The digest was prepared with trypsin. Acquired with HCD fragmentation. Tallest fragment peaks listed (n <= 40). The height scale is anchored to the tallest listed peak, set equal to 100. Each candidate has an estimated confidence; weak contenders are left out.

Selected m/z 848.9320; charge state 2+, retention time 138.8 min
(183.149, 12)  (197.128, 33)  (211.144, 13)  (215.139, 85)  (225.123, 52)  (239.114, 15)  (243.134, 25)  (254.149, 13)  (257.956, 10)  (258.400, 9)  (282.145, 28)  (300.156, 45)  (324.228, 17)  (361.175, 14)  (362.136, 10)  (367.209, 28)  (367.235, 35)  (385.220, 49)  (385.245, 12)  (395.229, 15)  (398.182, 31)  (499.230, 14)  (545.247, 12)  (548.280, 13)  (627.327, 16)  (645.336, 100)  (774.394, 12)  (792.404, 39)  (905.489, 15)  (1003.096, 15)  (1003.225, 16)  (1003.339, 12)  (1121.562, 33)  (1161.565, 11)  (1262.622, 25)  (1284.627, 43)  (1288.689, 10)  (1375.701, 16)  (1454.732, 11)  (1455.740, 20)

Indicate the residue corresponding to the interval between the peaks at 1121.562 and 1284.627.
Delta = 163.065; match: tyrosine (Y) (residue mass 163.063).

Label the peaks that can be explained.
215.139 -> a2, 225.123 -> b2-18, 239.114 -> int HT, 243.134 -> b2, 282.145 -> b3-18, 300.156 -> b3, 367.209 -> y3-18, 385.220 -> y3, 395.229 -> b4-18, 398.182 -> int PYH, 499.230 -> int PYHT, 545.247 -> int FPYH, 548.280 -> y4, 627.327 -> y5-18, 645.336 -> y5, 774.394 -> y6-18, 792.404 -> y6, 905.489 -> y7, 1121.562 -> y9, 1284.627 -> y10, 1454.732 -> y12

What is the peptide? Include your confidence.
1) EIGIYSEIFPYHTK: 0.99

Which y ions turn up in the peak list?
y3, y4, y5, y6, y7, y9, y10 and y12.

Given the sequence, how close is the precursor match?
Since the calculated m/z is 848.9327, the error works out to -0.8 ppm.